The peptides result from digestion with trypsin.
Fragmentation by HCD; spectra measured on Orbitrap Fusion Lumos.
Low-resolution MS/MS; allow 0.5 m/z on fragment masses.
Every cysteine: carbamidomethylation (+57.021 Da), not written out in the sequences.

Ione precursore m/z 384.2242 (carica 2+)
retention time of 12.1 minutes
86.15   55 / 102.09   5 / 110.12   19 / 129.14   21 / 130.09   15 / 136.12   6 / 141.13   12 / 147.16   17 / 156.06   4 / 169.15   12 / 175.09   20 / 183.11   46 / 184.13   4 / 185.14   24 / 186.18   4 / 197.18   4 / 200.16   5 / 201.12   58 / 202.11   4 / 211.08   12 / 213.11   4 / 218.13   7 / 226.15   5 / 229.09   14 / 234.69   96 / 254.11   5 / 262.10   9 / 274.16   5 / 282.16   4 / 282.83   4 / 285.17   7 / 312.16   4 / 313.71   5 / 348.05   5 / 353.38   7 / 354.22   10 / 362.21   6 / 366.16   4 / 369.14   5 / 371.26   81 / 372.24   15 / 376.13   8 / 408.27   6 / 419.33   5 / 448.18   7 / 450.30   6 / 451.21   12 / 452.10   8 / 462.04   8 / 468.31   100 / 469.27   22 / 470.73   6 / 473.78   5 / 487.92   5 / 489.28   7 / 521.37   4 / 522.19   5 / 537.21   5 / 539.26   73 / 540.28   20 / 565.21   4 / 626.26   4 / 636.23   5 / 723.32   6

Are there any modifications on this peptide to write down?
Nope.

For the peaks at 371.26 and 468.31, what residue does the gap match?
The separation is 97.05, consistent with proline (P) at residue mass 97.05.

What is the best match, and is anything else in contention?
EVAPPVR (0.99)

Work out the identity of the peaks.
102.09 [a1], 175.09 [y1], 201.12 [a2], 211.08 [b2-18], 229.09 [b2], 234.69 [y4(2+)], 274.16 [y2], 282.16 [b3-18], 354.22 [y3-17], 371.26 [y3], 372.24 [y3+i], 450.30 [y4-18], 451.21 [y4-17], 468.31 [y4], 469.27 [y4+i], 539.26 [y5], 540.28 [y5+i]